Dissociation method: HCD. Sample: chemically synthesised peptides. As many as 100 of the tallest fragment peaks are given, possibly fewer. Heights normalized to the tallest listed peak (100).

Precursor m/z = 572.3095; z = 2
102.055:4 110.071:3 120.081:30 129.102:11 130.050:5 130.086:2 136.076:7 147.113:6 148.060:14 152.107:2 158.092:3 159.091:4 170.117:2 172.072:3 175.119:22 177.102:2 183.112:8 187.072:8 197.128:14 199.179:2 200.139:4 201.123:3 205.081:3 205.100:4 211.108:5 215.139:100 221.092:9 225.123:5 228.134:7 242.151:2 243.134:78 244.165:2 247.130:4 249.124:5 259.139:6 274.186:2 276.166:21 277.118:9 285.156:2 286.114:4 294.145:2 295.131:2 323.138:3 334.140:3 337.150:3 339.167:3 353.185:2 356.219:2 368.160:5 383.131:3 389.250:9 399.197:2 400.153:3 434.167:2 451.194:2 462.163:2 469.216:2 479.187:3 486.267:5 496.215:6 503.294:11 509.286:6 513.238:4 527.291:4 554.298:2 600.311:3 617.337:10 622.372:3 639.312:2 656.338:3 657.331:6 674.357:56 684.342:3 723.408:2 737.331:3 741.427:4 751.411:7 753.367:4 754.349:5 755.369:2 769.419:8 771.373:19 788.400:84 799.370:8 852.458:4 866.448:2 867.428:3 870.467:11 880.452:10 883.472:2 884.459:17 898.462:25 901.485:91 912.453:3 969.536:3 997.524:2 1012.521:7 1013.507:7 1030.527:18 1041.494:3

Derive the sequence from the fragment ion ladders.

The precursor is at m/z 572.3095, its charge is 2+, and its neutral mass is 1142.604 Da.

y ions, from the C-terminus, starting at water plus a proton (19.018):
y1 175.119: +156.101 = R
y2 276.166: +101.047 = T
y3 389.250: +113.084 = L/I
y4 503.294: +114.044 = N
y5 617.337: +114.043 = N
y6 674.357: +57.020 = G
y7 788.400: +114.043 = N
y8 901.485: +113.085 = L/I
y9 1030.527: +129.042 = E
Remaining mass between the last y ion and MH+: 113.08 = L/I

Stepping through the b ions from the N-terminus, beginning from a proton (1.007):
b2 243.134: +242.127 = a gap that could be E + L/I, or K + N
b3 356.219: +113.085 = L/I
b 755.369: +399.150 = a gap (residues unknown)
Step from the final b ion to the whole peptide (MH+ - H2O): 370.23 = a gap (residues unknown)

The matched sequence, LELNGNNITR, has a theoretical mass of 1142.604 Da. These steps cannot tell L from I.

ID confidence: 99%
Peak identities: immonium E (102.055); y1-NH3 (158.092); NG internal (172.072); y1 (175.119); LN-CO internal (200.139); a2 (215.139); b2-H2O (225.123); LN internal (228.134); b2 (243.134); y2-NH3 (259.139); y2 (276.166); LNG internal (285.156); NGN internal (286.114); b3 (356.219); y3 (389.250); LNGN internal (399.197); y4-NH3 (486.267); y4 (503.294); y5-NH3 (600.311); y5 (617.337); y6-NH3 (657.331); y6 (674.357); b7 (755.369); y7-NH3 (771.373); y7 (788.400); y8-H2O (883.472); y8-NH3 (884.459); y8 (901.485); y9-H2O (1012.521); y9-NH3 (1013.507); y9 (1030.527)